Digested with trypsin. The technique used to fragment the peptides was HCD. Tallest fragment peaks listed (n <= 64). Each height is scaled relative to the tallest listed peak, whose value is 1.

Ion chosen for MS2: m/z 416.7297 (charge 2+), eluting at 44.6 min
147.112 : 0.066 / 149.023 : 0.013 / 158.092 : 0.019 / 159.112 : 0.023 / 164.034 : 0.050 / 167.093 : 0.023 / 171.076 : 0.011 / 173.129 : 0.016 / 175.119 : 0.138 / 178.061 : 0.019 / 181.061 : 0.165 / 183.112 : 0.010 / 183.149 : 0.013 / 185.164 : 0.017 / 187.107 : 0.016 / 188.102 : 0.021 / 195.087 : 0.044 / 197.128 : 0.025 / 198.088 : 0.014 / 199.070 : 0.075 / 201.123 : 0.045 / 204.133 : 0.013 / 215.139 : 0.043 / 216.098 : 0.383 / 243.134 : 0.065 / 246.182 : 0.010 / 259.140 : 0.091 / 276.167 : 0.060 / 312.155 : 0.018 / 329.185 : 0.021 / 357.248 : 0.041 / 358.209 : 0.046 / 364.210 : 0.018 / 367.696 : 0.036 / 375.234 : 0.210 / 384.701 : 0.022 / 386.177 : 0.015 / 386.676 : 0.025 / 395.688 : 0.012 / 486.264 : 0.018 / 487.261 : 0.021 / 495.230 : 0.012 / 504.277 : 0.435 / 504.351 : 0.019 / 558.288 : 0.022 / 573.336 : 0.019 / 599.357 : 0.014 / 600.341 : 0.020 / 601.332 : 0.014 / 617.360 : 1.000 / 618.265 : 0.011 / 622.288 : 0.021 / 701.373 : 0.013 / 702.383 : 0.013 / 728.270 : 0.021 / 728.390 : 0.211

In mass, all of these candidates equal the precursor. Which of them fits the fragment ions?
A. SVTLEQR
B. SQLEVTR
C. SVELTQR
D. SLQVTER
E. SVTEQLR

Option B. The b and y ion matches total 2 for A, 7 for B, 2 for C, 4 for D and 2 for E.

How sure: 99%
Assignments: 158.092 = y1-NH3 | 173.129 = int(VT-CO) | 175.119 = y1 | 183.112 = int(VT-H2O) | 188.102 = a2 | 198.088 = b2-H2O | 199.070 = b2-NH3 | 201.123 = int(VT) | 215.139 = int(LE-CO) | 216.098 = b2 | 243.134 = int(LE) | 259.140 = y2-NH3 | 276.167 = y2 | 312.155 = b3-NH3 | 329.185 = b3 | 358.209 = y3-NH3 | 364.210 = y6-H2O²⁺ | 375.234 = y3 | 486.264 = y4-H2O | 504.277 = y4 | 600.341 = y5-NH3 | 617.360 = y5 | 728.390 = y6-NH3